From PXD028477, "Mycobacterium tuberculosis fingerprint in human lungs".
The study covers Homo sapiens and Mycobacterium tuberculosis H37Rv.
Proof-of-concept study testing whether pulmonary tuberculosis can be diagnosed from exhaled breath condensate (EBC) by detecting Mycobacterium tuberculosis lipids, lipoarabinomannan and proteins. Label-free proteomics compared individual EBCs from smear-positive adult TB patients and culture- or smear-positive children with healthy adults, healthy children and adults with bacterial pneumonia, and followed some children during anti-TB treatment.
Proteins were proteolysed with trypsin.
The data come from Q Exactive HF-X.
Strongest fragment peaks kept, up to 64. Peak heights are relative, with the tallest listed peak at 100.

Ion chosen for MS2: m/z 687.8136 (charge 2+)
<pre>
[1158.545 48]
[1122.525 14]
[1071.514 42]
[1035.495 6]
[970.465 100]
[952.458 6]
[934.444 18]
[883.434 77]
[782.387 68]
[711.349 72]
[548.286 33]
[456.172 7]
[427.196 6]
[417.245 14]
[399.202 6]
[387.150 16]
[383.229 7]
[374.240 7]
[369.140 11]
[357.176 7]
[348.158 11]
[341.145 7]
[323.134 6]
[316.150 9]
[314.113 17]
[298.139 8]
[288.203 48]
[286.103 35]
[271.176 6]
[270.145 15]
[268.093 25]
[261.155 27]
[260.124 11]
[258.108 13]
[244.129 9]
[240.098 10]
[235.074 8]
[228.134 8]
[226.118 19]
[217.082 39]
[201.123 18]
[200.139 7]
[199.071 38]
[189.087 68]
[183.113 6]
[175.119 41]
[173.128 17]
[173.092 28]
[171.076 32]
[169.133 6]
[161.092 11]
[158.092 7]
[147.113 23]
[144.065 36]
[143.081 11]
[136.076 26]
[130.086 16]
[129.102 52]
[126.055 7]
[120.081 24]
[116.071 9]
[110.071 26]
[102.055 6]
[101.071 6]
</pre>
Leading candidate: DTSTSTAYMELR - near certain
Elemental formula: C56H91N15O23S | Theoretical neutral mass: 1373.6133 Da | Precursor mass error: -0.5 ppm | Bond coverage: 10 of 11 | Source protein: Immunoglobulin heavy variable 1-18 (IGHV1-18, A0A0C4DH31) | Measured neutral mass: 1373.613 Da | Termini: one end was not made by the enzyme
Annotated peaks: {"102.055": "imm E", "136.076": "imm Y", "158.092": "y1-NH3", "173.092": "internal TA", "175.119": "y1", "189.087": "a2", "199.071": "b2-H2O", "217.082": "b2", "260.124": "internal STA", "271.176": "y2-NH3", "286.103": "b3-H2O", "288.203": "y2", "387.150": "b4-H2O", "417.245": "y3", "548.286": "y4", "711.349": "y5", "782.387": "y6", "883.434": "y7", "952.458": "y8-H2O", "970.465": "y8", "1071.514": "y9", "1158.545": "y10"}